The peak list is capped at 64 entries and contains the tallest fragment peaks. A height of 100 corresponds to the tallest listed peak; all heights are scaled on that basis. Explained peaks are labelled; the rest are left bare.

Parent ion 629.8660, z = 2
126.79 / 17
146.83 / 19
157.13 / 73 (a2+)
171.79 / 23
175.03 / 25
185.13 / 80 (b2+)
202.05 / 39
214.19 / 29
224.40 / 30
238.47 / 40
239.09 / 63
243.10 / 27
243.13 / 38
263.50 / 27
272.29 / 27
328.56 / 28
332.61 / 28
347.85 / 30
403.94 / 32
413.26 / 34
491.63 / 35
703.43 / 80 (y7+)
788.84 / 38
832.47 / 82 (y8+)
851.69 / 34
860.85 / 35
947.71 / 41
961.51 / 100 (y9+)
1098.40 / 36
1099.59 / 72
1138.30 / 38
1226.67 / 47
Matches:
1. AILEEGTTVVVK	fairly high, 90%
Mods: none; Intensity explained: 31%; Cleavages seen: 4 of 11; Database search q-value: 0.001; Neutral mass: 1257.717 Da; Order not shown by the fragments: A1-I2, G6-K12

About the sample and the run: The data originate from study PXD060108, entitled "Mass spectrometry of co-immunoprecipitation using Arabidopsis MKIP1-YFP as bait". The sample derives from Arabidopsis thaliana. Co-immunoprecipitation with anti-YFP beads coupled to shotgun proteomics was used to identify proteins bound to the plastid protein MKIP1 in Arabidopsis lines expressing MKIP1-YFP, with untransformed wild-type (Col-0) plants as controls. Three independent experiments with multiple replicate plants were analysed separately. Soluble leaf proteins immunoprecipitated with anti-YFP µMACS beads; TCA precipitation, microwave trypsin digestion, optional Phoenix cleanup; nanoAcquity C18 90-min gradient, Q Exactive DDA top12 HCD; MaxQuant. Conditions of this sample: strain: Col-0; extract: anti-YFP co-immunoprecipitate. Proteins were proteolysed with trypsin. Spectra from Q Exactive. Charge deconvolution was applied to those fragments whose charge was readable.